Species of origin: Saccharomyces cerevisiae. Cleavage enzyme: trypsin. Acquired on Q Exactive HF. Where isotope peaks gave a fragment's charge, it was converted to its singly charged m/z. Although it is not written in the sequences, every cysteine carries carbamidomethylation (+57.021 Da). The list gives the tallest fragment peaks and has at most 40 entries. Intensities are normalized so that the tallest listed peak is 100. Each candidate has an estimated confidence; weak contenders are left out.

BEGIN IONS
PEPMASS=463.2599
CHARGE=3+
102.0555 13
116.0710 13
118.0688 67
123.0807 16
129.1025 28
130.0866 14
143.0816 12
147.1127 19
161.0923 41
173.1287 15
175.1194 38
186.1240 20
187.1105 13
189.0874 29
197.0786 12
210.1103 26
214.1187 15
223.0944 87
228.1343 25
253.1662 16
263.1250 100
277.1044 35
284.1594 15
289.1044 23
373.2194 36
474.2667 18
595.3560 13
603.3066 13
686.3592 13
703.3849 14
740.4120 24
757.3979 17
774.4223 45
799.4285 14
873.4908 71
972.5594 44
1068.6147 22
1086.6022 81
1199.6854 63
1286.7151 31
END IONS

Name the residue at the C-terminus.
Arginine (R)

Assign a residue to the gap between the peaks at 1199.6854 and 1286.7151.
With a residue mass of 87.0320, serine (S) matches the gap of 87.0297.

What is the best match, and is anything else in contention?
{"TSLNVVAGSDLRR": 0.99}

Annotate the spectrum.
161.0923 is a2+; 175.1194 is y1+; 186.1240 is NV-CO internal; 189.0874 is b2+; 214.1187 is NV internal; 228.1343 is LN internal; 284.1594 is b3-H2O+; 686.3592 is y6-NH3+; 703.3849 is y6+; 757.3979 is y7-NH3+; 774.4223 is y7+; 873.4908 is y8+; 972.5594 is y9+; 1086.6022 is y10+; 1199.6854 is y11+; 1286.7151 is y12+

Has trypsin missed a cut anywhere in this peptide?
1, located after R12.

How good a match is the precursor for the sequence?
Expected m/z 463.2599; deviation 0.0 ppm.

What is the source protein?
Pyruvate kinase 1 (CDC19, P00549), residues 8 to 20.